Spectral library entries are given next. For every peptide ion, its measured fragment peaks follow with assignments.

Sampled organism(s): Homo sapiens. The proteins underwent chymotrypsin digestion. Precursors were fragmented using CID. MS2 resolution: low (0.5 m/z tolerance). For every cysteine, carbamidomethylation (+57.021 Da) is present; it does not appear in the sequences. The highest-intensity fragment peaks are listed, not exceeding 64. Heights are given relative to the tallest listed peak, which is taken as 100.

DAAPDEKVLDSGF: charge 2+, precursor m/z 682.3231
223.16 | 3% "y2"
258.16 | 6% "b3"
263.10 | 3%
276.13 | 12%
277.14 | 6%
278.09 | 6%
310.17 | 4% "y3"
342.39 | 2%
407.22 | 2% "y4-H2O"
420.27 | 3%
425.20 | 7% "y4"
538.30 | 4% "y5"
544.85 | 6%
553.96 | 100% "y10^2"
557.34 | 4%
558.30 | 5%
559.26 | 4%
571.42 | 5%
577.88 | 3%
589.46 | 27% "y11^2"
590.95 | 10% "b12-H2O^2"
599.62 | 9%
600.31 | 4%
616.54 | 4%
629.78 | 2%
637.35 | 3% "y6"
649.66 | 2%
654.83 | 19%
657.28 | 6%
658.36 | 7%
659.43 | 6%
664.42 | 7%
666.39 | 3%
670.12 | 2%
671.11 | 2%
673.21 | 15% "prec-H2O^2"
673.99 | 4%
704.39 | 4%
705.40 | 7%
706.35 | 8%
740.48 | 3%
796.69 | 4%
797.36 | 7%
804.46 | 3%
805.42 | 6%
806.48 | 5%
811.54 | 4%
826.36 | 7% "b8"
827.52 | 4% "b8 M+1"
849.73 | 5%
866.51 | 4%
939.47 | 16% "b9"
940.48 | 5% "b9 M+1"
1016.56 | 3%
1054.53 | 10% "b10"
1055.59 | 3% "b10 M+1"
1085.61 | 9%
1086.62 | 17%
1087.63 | 34%
1088.59 | 14%
1106.50 | 32% "y10"
1107.51 | 12% "y10 M+1"
1141.54 | 6% "b11"
1198.53 | 4% "b12"
Confidence: 99%

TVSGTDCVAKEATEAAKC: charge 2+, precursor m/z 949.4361
307.26 | 20% "y2"
378.27 | 16% "y3"
449.30 | 23% "y4"
578.34 | 14% "y5"
669.96 | 11%
679.38 | 24% "y6"
687.58 | 11%
701.41 | 23%
702.49 | 14%
703.35 | 12%
716.63 | 13%
750.40 | 28% "y7"
751.64 | 27%
752.35 | 17%
760.76 | 14%
772.44 | 14%
778.65 | 13%
787.44 | 15%
788.04 | 24%
796.72 | 17%
802.41 | 18% "b8-H2O"
806.23 | 34% "y15^2"
820.40 | 12% "b8"
829.50 | 12%
841.02 | 13%
849.39 | 62% "y16^2"
850.00 | 100%
851.69 | 12%
869.73 | 14%
873.45 | 21% "b9-H2O"
879.42 | 34% "y8"
880.42 | 18% "y8 M+1"
900.47 | 13%
904.34 | 16%
918.75 | 12%
927.42 | 15%
928.06 | 26%
931.74 | 26%
940.49 | 12% "prec-H2O^2"
941.10 | 17%
1007.53 | 36% "y9"
1008.56 | 19% "y9 M+1"
1019.51 | 15% "b10"
1078.59 | 54% "y10"
1079.59 | 33% "y10 M+1"
1130.57 | 13% "b11-H2O"
1148.59 | 25% "b11"
1149.59 | 17% "b11 M+1"
1177.63 | 14% "y11"
1219.57 | 30% "b12"
1220.59 | 24% "b12 M+1"
1320.64 | 24% "b13"
1321.63 | 20% "b13 M+1"
1337.66 | 38% "y12"
1338.66 | 32% "y12 M+1"
1391.67 | 15%
1392.66 | 14%
1449.73 | 29% "b14"
1450.73 | 31% "b14 M+1"
1520.77 | 30% "b15"
1521.73 | 32% "b15 M+1"
1574.77 | 12% "b16-NH3"
1591.78 | 51% "b16"
1592.78 | 61%
Confidence: 99%